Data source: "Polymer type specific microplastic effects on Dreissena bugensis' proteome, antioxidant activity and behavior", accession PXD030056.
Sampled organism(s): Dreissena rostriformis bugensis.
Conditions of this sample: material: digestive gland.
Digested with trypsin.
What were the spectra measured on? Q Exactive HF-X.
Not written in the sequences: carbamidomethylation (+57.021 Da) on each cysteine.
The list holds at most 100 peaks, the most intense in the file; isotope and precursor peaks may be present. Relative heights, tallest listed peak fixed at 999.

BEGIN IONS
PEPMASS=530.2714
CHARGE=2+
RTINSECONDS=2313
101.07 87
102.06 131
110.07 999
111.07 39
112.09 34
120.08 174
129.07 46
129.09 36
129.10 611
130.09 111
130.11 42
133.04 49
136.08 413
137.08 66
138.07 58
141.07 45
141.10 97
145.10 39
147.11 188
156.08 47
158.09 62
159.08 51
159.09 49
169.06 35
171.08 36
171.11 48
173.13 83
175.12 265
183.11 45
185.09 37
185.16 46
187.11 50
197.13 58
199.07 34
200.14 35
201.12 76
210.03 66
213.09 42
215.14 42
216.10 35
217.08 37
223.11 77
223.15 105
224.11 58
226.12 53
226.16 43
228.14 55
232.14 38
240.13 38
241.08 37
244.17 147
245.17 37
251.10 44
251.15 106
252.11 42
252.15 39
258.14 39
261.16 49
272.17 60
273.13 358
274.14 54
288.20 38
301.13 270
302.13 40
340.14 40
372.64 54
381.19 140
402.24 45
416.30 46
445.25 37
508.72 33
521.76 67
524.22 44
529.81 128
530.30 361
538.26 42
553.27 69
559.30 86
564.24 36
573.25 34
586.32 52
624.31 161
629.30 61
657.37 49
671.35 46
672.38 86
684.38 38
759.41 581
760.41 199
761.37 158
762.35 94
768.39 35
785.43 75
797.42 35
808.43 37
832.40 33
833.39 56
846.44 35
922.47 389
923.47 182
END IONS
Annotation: y1 (175.12), y2 (232.14), y4 (445.25), y5 (559.30), y6 (672.38), y7 (759.41), y8 (922.47), b2 (301.13), y1-NH3 (158.09), a2 (273.13), precursor-NH3^2 (521.76), int. SI-CO (173.13), int. SI-H2O (183.11), int. IN-CO (200.14), int. SI (201.12), int. YS-CO (223.11), int. IN (228.14), int. YS (251.10), immonium H (110.07), immonium R-NH3 (112.09), immonium Y (136.08), immonium H+i (111.07), immonium Y+i (137.08), a2+i (274.14), b2+i (302.13), y7+i (760.41), y8+i (923.47)
Proposed sequence: HYSINVNGR
Reliability: 99%
Could also be: nothing close
Modifications: none | Calculated monoisotopic mass: 1058.5257 Da | Precursor error: +2.4 ppm | Bonds covered: 7 of 8 | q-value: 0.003 | Precursor neutral mass: 1058.528 Da | Peptide ends: one end was not made by the enzyme | Order not shown by the fragments: V6-N7